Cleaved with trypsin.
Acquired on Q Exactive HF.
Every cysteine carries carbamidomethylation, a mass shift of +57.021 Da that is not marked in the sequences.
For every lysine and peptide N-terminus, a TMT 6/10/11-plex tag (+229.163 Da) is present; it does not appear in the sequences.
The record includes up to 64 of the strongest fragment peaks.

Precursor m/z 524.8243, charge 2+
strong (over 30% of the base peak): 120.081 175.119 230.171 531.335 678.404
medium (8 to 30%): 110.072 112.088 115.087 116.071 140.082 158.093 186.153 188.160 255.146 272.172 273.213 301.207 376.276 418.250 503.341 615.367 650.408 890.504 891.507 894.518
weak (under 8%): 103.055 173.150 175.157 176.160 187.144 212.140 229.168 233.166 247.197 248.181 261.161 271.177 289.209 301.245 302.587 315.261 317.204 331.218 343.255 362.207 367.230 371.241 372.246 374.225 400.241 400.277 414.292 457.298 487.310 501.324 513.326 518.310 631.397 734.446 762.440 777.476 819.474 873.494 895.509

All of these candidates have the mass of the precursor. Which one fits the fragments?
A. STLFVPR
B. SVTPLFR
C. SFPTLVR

STLFVPR, labeled A. Matched b and y ion counts: 10 for A, 2 for B and 2 for C.

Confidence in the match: secure
Assignments: 112.088 -> imm R-NH3 | 120.081 -> imm F | 158.093 -> y1-NH3+ | 175.119 -> y1+ | 230.171 -> intact tag | 233.166 -> int(LF-CO) | 255.146 -> y2-NH3+ | 261.161 -> int(LF) | 272.172 -> y2+ | 289.209 -> a1+ | 317.204 -> b1+ | 362.207 -> int(TLF) | 371.241 -> y3+ | 400.241 -> b2-H2O+ | 418.250 -> b2+ | 503.341 -> a3+ | 513.326 -> b3-H2O+ | 518.310 -> y4+ | 531.335 -> b3+ | 631.397 -> y5+ | 650.408 -> a4+ | 678.404 -> b4+ | 777.476 -> b5+